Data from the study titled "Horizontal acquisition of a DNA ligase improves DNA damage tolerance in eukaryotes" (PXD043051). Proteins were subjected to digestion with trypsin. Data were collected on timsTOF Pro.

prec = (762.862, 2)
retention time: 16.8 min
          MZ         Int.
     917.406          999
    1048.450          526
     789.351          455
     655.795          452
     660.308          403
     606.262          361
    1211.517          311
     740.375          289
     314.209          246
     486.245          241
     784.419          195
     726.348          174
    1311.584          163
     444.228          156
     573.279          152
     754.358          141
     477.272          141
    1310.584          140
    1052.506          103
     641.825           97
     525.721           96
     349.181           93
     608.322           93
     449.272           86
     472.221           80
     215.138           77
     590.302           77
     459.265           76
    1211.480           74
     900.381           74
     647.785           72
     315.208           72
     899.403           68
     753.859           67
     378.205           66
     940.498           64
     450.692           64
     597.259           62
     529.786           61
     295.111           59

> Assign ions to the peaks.
215.138 b2; 295.111 int(YM); 314.209 b3; 349.181 y3; 450.692 y8-17(2+); 459.265 b4-18; 477.272 b4; 486.245 y4; 573.279 y5; 590.302 b5-18; 597.259 y10-18(2+); 606.262 y10(2+); 655.795 y11(2+); 660.308 y6; 753.859 p-18(2+); 789.351 y7; 899.403 y8-18; 900.381 y8-17; 917.406 y8; 1048.450 y9; 1211.517 y10; 1310.584 y11; 1311.584 y11+i

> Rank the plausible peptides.
TIVYMQESSHSSR
ID confidence: 0.99

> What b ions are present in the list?
b2, b3 and b4.